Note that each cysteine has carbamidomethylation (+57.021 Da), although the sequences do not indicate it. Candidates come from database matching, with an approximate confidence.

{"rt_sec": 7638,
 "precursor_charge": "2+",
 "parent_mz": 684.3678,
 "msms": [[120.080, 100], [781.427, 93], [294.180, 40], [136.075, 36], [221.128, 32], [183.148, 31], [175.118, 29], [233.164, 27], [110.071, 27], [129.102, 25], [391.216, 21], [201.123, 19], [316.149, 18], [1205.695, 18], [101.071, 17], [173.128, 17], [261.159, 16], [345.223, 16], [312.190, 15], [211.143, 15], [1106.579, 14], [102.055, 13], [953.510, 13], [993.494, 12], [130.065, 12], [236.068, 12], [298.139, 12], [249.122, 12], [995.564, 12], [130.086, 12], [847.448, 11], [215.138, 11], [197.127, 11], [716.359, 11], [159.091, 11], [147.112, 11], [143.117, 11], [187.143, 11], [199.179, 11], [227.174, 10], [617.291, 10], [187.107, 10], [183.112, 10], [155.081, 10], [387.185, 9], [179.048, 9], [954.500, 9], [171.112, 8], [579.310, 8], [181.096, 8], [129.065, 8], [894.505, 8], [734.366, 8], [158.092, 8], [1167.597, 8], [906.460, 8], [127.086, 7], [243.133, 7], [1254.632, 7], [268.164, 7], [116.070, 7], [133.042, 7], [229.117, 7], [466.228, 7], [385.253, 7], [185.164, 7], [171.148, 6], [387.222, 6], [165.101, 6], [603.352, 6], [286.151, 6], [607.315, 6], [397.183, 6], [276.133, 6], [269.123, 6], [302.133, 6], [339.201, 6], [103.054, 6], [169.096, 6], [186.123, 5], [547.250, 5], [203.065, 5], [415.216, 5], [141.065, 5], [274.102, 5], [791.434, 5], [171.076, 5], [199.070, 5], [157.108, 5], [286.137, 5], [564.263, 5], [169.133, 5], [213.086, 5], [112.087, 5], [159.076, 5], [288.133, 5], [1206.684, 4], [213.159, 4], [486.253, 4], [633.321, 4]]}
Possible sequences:
1. ISDVFQVLGDFK (confidence 90%)
Modified residues: none; Mass error: +5.7 ppm; Intensity explained: 28%; Bond coverage: 8 of 11; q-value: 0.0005; Observed mass: 1366.721 Da; Order not fixed by the main ion series: F5-V7, G9-D10
Assigned peaks: imm Q 101.071; imm F 120.080; y1-H2O 129.102; y1-NH3 130.086; y1 147.112; a2 173.128; b2-H2O 183.112; b2 201.123; internal LGD 286.137; y2 294.180; b3-H2O 298.139; internal SDV 302.133; b3 316.149; a4 387.222; b4 415.216; y4 466.228; y5 579.310; y8 953.510; y10 1167.597; y11 1254.632
Likely interfering peptide: TFSDLAVIPITLPGNQPLR [z=3] - y1 175.118; b2 249.122; y3 385.253; b5 564.263; b7 734.366; y7 781.427; b8 847.448; y8 894.505; y9 995.564; y11 1205.695

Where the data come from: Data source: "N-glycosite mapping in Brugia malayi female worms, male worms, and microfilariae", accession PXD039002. Biological source: Brugia malayi. The sample: material: microfilariae; time: microfilariae; treatment: PNGase F deglycosylation in 18O water; extract: total tryptic peptides (no enrichment). Digestion was done with trypsin. Measured on Q Exactive (HCD).